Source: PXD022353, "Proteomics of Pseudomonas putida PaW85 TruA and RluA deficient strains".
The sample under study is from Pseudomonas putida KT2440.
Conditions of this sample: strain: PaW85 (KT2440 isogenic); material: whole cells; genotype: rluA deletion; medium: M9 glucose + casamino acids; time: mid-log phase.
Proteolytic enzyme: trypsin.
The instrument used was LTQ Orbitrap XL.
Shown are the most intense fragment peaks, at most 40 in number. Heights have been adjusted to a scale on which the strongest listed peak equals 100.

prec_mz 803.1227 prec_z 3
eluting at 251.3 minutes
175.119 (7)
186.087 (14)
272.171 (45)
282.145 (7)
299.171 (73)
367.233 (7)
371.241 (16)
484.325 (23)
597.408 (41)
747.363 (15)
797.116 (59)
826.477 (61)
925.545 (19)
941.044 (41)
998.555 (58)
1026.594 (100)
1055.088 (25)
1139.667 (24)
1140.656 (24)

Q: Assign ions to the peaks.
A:
y_1+ +R: 175.119
y_2+ +P: 272.171
y_3+ +V: 371.241
y_4+ +L: 484.325
y_5+ +I: 597.408
y_7+ +ND: 826.477
y_8+ +V: 925.545
y_9+ +T: 1026.594
y_17++: 941.044
y_18++ +D: 998.555
b_2+ +QG: 186.087
b_3+ +L: 299.171
b_3-NH3+: 282.145
prec-H2O+++: 797.116

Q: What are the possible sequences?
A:
#1 QGLLDGLQSLDKITVNDILVPR 0.99

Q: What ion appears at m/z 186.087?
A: The ion observed at m/z 186.087 is b_2+. It represents the first 2 residues (QG), charge 1+.

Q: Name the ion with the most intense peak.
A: The ion observed at m/z 1026.594 is y_9+. It represents the last 9 residues (TVNDILVPR), charge 1+.